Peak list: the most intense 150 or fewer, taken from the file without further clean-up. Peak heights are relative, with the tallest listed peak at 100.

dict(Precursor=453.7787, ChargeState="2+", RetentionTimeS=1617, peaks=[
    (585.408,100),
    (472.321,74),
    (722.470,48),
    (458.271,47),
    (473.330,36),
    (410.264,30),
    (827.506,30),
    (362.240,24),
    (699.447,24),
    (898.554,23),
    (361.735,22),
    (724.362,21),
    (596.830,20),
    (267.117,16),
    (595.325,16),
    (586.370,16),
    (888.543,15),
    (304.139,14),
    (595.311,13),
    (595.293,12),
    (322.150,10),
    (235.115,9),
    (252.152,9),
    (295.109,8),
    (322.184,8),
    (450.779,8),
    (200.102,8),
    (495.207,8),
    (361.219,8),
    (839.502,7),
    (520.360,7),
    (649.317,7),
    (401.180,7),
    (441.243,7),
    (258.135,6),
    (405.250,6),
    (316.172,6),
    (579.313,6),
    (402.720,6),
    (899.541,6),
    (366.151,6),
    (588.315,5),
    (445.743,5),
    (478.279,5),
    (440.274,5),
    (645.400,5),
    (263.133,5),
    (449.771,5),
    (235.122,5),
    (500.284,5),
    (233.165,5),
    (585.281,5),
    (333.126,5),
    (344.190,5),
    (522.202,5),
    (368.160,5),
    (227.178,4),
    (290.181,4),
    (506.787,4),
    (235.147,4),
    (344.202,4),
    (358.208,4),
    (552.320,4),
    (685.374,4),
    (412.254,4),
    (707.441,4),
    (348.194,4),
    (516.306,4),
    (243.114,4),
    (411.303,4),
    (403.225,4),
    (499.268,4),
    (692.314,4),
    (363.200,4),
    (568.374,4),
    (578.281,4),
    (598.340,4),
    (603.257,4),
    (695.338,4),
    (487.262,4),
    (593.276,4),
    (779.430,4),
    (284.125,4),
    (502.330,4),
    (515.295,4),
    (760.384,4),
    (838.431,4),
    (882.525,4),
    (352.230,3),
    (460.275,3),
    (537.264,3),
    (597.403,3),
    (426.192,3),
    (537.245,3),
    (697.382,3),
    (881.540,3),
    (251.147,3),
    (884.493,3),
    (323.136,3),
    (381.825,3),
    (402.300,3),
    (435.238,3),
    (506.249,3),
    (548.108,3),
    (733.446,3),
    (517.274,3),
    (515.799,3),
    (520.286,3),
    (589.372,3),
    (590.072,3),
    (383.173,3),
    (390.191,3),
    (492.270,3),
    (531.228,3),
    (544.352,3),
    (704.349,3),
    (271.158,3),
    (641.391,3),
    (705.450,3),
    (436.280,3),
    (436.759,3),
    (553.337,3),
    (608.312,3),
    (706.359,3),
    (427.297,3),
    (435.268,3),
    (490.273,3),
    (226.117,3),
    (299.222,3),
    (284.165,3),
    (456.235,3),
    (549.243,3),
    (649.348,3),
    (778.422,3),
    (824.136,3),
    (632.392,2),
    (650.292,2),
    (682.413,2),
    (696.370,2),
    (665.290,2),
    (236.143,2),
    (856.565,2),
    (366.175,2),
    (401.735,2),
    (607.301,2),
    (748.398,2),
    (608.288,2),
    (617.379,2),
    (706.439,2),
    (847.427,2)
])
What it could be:
1) SPHIALLR 0.95
Theoretical neutral mass: 905.5447 Da
Intensity explained: 28%
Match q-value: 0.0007
Source protein: DUF1697 domain-containing protein (CCNA_02193, A0A0H3C982)
Taxon: Caulobacter vibrioides
Neutral mass: 905.543 Da
Residues whose order the peaks leave open: A5-R8
Ions assigned: 472.321 y4, 585.408 y5, 722.470 y6, 361.735 y6 2+, 410.264 y7 2+, 322.150 b3, 435.238 b4, 568.374 y5-NH3, 705.450 y6-NH3, 304.139 b3-H2O, 435.268 internal HIAL

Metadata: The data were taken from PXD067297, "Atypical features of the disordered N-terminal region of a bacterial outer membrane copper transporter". The sample derives from Caulobacter vibrioides NA1000. The enzyme used for digestion was trypsin. The experiment used timsTOF Pro as its mass spectrometer.